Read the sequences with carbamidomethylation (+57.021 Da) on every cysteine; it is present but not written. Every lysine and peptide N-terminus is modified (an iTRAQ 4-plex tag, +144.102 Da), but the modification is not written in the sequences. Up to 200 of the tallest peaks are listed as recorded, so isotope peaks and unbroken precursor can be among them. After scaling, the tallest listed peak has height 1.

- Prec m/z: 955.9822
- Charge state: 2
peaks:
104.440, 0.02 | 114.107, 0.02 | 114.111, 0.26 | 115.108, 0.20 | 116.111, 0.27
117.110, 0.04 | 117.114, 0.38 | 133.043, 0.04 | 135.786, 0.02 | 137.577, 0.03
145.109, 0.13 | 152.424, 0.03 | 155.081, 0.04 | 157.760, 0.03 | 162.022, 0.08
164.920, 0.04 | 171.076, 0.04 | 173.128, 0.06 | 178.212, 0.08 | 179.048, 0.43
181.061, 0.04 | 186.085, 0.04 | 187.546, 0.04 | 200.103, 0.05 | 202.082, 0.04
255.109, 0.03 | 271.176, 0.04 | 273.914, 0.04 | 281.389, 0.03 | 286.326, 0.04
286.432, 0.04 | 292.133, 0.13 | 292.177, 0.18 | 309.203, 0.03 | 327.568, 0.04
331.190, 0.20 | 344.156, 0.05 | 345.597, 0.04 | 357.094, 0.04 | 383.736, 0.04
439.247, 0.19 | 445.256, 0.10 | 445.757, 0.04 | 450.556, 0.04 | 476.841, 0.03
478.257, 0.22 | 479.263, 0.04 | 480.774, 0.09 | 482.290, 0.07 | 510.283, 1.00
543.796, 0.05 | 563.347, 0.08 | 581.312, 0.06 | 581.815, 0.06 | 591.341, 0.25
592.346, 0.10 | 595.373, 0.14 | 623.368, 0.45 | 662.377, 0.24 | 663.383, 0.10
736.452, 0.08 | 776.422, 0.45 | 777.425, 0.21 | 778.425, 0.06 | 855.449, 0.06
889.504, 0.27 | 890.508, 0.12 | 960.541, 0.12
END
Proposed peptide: WFLANLASGGAAGATSLC (99%)
Mods: only the fixed ones; Molecular formula: C82[13C]3H131N22[15N]O25S; Monoisotopic mass: 1909.9478 Da; Matched intensity: 55%; Bond coverage: 9 of 17; Protein match: ADP/ATP translocase 4 (Slc25a31, Q3V132); Organism: Mus musculus; Observed mass: 1909.950 Da
Ion assignments:
114.11 reporter ion
114.11 reporter ion
115.11 reporter ion
116.11 reporter ion
117.11 reporter ion
117.11 reporter ion
133.04 imm C(cam)
145.11 intact tag
179.05 y1+
200.10 GAA internal
202.08 SGG internal
292.13 y2+
331.19 b1+
478.26 b2+
479.26 b2+ iso1
563.35 a3+
591.34 b3+
592.35 b3+ iso1
662.38 b4+
663.38 b4+ iso1
776.42 b5+
777.43 b5+ iso1
778.43 b5+ iso2
889.50 b6+
890.51 b6+ iso1
960.54 b7+

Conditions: Derived from Mus musculus. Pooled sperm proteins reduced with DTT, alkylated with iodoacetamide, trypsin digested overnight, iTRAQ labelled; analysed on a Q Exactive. Experimental condition: material: sperm; itraq mix: Cmtm4 knockout and wild type. Proteolytic enzyme: trypsin. Measured on Q Exactive.